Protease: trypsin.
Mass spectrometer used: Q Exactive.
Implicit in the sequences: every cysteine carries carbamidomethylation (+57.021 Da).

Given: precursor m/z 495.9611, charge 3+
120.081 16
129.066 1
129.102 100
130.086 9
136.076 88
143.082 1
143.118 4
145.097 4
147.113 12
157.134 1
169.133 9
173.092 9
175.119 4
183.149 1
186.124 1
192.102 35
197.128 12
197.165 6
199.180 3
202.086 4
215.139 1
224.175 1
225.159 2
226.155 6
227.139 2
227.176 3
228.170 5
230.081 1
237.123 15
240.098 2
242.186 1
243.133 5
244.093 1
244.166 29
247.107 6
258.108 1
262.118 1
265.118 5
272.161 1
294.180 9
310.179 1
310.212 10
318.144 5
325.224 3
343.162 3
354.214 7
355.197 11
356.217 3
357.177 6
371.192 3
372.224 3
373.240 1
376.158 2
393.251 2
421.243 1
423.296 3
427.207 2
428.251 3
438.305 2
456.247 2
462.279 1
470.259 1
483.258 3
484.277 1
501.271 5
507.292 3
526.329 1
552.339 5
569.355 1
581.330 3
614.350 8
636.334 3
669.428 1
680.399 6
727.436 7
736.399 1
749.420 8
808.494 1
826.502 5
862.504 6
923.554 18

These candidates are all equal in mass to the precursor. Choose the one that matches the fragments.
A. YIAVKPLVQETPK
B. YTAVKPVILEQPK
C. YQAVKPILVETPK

B = YTAVKPVILEQPK. Looking at matched b and y ions, we get 3 for A, 11 for B and 2 for C.

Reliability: very strong, 99%
Interpreted peaks: 129.102 [y1-H2O]; 136.076 [immonium Y]; 244.166 [y2]; 923.554 [y8]; 237.123 [a2]; 197.128 [internal PV]; 147.113 [y1]; 355.197 [y3-NH3]; 310.212 [internal PVI]; 173.092 [internal TA]; 130.086 [y1-NH3]; 169.133 [internal PV-CO]; 614.350 [y5]; 727.436 [y6]; 354.214 [y3-H2O]; 226.155 [y2-H2O]; 680.399 [internal PVILEQ]; 247.107 [b2-H2O]; 228.170 [internal VK]; 501.271 [y4]; 552.339 [internal PVILE]; 243.133 [internal LE]; 826.502 [y7]; 265.118 [b2]; 318.144 [b3-H2O]; 145.097 [internal TA-CO]; 371.192 [internal LEQ]; 423.296 [internal PVIL]; 372.224 [y3]; 227.176 [internal IL]; 325.224 [internal VKP]; 199.180 [internal IL-CO]; 356.217 [internal ILE]; 483.258 [y4-H2O]; 428.251 [b8-NH3^2]; 438.305 [internal KPVI]; 227.139 [y2-NH3]; 240.098 [internal EQ-H2O]; 526.329 [y9^2]; 258.108 [internal EQ]; 215.139 [internal LE-CO]; 272.161 [internal TAV]; 462.279 [y8^2]; 484.277 [internal ILEQ]; 808.494 [y7-H2O]